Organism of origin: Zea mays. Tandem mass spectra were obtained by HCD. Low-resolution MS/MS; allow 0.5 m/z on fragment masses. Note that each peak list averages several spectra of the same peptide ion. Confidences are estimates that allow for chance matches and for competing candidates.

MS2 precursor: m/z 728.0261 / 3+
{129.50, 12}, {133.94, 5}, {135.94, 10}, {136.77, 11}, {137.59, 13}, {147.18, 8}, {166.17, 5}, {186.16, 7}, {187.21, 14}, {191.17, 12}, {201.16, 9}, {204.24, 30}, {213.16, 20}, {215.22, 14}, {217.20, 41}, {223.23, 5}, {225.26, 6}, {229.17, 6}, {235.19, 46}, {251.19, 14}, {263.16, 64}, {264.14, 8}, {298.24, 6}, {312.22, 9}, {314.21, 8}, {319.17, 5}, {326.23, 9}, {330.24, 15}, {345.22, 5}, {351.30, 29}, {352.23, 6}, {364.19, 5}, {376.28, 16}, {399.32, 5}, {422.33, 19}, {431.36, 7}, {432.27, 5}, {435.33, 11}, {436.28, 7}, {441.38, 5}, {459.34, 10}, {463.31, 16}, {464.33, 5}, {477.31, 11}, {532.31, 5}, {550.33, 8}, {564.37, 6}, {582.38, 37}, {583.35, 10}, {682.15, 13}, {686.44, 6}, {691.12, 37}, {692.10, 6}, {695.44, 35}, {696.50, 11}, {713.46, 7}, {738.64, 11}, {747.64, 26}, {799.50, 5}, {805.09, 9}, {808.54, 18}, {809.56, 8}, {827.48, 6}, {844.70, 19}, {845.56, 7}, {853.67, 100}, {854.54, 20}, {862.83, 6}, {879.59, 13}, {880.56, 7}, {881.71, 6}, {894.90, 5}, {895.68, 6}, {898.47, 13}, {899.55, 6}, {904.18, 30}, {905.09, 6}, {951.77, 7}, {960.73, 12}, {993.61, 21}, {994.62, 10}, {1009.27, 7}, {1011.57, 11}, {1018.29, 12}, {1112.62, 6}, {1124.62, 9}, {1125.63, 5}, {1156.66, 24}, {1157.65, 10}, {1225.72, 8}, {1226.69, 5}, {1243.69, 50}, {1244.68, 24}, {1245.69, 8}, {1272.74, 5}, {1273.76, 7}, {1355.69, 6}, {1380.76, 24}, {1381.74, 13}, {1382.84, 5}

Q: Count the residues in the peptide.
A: Its length is 19 residues.

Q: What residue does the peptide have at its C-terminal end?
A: K, lysine.

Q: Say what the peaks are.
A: {"y1 +K": 147.18, "y2 +G": 204.24, "y3 +F": 351.30, "y4 +A": 422.33, "y5 +C[Carbamidomethyl]": 582.38, "y6 +L": 695.44, "y7 +L": 808.54, "y8 +A": 879.59, "y9 +N": 993.61, "y10 +Y": 1156.66, "y11 +S": 1243.69, "y12 +H": 1380.76, "y12²⁺": 691.12, "y13²⁺ +I": 747.64, "y14²⁺ +D": 805.09, "y15²⁺ +P": 853.67, "y16²⁺ +T": 904.18, "y17²⁺ +L": 960.73, "y18²⁺ +D": 1018.29, "b2 +FD": 263.16, "b3 +L": 376.28, "b4 +T": 477.31, "y2-NH3": 187.21, "y5-H2O": 564.37, "y11-H2O": 1225.72, "y12-H2O²⁺": 682.15, "y13-H2O²⁺": 738.64, "y15-H2O²⁺": 844.70, "b4-H2O": 459.34, "a2": 235.19, "y3+i": 352.23, "y5+i": 583.35, "y6+i": 696.50, "y7+i": 809.56, "y8+i": 880.56, "y9+i": 994.62, "y10+i": 1157.65, "y11+i": 1244.68, "y12+i": 1381.74}

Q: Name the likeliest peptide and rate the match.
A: FDLTPDIHSYNALLC[Carbamidomethyl]AFGK
P(correct): 99%

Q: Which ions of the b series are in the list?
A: b2, b3 and b4.

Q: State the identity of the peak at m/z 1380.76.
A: Identity of m/z 1380.76: y12 - the last 12 residues (HSYNALLCAFGK), charge 1+.